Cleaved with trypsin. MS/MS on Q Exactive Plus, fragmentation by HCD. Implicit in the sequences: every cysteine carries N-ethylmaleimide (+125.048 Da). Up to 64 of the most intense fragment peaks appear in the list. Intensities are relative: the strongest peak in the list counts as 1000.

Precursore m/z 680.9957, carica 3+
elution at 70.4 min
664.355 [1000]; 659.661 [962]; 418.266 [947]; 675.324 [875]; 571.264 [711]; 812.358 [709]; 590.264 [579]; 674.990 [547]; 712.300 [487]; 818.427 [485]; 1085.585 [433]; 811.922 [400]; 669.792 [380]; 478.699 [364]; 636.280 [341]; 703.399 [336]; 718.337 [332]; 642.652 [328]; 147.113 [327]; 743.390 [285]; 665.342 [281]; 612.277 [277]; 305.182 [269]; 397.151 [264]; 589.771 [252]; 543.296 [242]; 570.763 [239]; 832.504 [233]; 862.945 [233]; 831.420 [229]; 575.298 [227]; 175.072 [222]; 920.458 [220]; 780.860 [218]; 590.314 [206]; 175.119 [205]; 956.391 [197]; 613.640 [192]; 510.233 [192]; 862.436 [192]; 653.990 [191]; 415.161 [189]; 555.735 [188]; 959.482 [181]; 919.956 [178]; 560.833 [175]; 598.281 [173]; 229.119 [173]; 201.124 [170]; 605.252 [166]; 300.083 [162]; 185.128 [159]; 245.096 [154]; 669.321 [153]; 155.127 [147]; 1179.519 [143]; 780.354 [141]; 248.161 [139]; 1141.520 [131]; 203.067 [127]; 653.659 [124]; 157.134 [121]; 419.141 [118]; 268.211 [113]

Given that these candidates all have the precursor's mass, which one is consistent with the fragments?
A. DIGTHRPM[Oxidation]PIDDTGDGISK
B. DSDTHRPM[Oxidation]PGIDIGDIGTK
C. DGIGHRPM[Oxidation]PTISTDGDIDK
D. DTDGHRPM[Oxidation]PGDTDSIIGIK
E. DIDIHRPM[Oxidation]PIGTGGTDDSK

Candidate B. How many b and y ions does each candidate match? 2 for A, 23 for B, 1 for C, 1 for D and 2 for E.

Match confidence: very high
Interpreted peaks: 147.113 -> y1+ +K, 248.161 -> y2+ +T, 305.182 -> y3+ +G, 418.266 -> y4+ +I, 590.314 -> y6+ +GD, 703.399 -> y7+ +I, 818.427 -> y8+ +D, 1085.585 -> y11+ +PGI, 543.296 -> y11++, 665.342 -> y13++ +PM[Oxidation], 743.390 -> y14++ +R, 811.922 -> y15++ +H, 862.436 -> y16++ +T, 575.298 -> y16+++, 919.956 -> y17++ +D, 613.640 -> y17+++, 642.652 -> y18+++ +S, 203.067 -> b2+ +DS, 419.141 -> b4+ +DT, 712.300 -> b6+ +HR, 956.391 -> b8+ +PM[Oxidation], 478.699 -> b8++, 555.735 -> b10++ +PG, 612.277 -> b11++ +I, 669.792 -> b12++ +D, 812.358 -> b15++ +IGD, 201.124 -> y4-NH3++, 300.083 -> b3-H2O+, 175.072 -> a2+, 659.661 -> precursor-CH4SO+++, 674.990 -> precursor-H2O+++, 675.324 -> precursor-NH3+++, 229.119 -> int(ID), 245.096 -> int(PM[Oxidation]), 862.945 -> y16++ isotope, 920.458 -> y17++ isotope